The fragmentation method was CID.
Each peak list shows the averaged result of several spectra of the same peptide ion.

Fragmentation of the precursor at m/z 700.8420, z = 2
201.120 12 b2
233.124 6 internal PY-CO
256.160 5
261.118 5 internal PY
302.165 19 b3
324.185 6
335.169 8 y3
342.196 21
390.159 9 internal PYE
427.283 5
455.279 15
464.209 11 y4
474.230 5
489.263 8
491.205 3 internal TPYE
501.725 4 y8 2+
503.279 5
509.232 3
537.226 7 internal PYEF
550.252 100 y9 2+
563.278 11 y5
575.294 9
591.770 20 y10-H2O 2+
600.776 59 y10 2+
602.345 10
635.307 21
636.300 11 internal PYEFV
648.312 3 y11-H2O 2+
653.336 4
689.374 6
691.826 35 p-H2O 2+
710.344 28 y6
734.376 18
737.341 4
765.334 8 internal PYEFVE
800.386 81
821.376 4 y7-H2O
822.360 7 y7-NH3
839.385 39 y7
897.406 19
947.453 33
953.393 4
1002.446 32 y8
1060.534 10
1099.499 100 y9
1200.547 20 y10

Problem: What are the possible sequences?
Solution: SLTPYEFVEGMK
Assignment confidence: 99%

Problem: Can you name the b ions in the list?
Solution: b2 and b3.